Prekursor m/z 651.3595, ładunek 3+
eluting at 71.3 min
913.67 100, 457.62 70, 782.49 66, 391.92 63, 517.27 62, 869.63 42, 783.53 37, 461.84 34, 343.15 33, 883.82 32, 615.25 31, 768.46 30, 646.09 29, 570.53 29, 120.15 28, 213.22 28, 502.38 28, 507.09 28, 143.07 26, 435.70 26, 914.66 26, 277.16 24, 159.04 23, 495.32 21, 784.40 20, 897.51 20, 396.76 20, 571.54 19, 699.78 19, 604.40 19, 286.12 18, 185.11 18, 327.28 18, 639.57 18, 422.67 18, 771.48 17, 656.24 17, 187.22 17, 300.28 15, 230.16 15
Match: AAFKVPLADVASPDNLAPR (confidence 0.90)
Modified residues: none
Chemical formula: C88H142N24O26
Matched intensity: 52%
Bond coverage: 8 of 18
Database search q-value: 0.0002
Precursor neutral mass: 1951.057 Da
Order not shown by the fragments: F3-V5, P6-D9, P13-D14, N15-L16, A17-R19
Marked peaks: imm F at 120.15; b2 at 143.07; y3 at 343.15; y7^2 at 391.92; b9^2 at 457.62; b10^2 at 507.09; b5 at 517.27; y5 at 570.53; y17^3 or y12-H2O^2 at 604.40; y7 at 782.49; y7 M+1 at 783.53; y8 at 869.63; b9 at 913.67; b9 M+1 at 914.66

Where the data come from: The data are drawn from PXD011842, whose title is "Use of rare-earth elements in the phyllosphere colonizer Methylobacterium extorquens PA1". Sample species: Methylorubrum extorquens PA1. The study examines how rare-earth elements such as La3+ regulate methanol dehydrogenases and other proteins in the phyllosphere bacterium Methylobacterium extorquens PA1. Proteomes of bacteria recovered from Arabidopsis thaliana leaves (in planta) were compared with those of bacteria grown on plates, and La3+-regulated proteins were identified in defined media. The sample: strain: PA1; material: bacterial cells. Proteolysis was carried out with trypsin. Mass spectrometer: Orbitrap Fusion. Fragmentation method: HCD. Expect fragment mass errors of up to 0.5 m/z.